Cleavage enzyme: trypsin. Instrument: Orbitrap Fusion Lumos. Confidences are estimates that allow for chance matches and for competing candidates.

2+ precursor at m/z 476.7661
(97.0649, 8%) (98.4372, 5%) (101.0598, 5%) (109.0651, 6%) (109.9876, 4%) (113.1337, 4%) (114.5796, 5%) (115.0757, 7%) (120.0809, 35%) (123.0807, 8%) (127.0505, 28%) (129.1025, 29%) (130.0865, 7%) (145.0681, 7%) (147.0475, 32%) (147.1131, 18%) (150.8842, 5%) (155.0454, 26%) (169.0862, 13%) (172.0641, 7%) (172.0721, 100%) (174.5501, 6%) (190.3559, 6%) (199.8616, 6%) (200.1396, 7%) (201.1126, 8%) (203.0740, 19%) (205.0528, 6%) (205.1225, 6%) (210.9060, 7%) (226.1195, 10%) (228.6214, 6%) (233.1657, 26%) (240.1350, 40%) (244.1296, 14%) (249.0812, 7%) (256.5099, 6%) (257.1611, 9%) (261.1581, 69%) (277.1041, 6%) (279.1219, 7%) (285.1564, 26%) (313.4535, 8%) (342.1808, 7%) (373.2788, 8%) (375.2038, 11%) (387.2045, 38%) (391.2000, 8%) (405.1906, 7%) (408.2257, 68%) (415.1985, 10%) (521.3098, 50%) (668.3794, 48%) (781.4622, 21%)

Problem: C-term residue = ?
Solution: Lysine, K.

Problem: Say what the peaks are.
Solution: y(1) = 147.1131 | y(2) = 261.1581 | y(3) = 408.2257 | y(4) = 521.3098 | y(5) = 668.3794 | y(6) = 781.4622 | b(2) = 172.0721 | b(3) = 285.1564 | y(1)-H2O = 129.1025 | y(1)-NH3 = 130.0865 | y(2)-NH3 = 244.1296 | y(3)-NH3 = 391.2000 | b(2)-NH3 = 155.0454 | b(4)-NH3 = 415.1985 | a(3) = 257.1611 | NLF internal = 375.2038 | F immonium = 120.0809

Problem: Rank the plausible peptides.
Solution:
1. GNLFIFNK (99%)

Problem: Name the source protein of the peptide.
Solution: Nucleoporin NUP637, putative (PBANKA_0107600, A0A509ACY3), residues 4677 to 4684.

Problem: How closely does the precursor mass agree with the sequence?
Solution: The error is -0.2 ppm relative to the theoretical m/z of 476.7662.

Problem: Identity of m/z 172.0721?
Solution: The signal at m/z 172.0721 is annotated b(2): the first 2 residues (GN), charge 1+.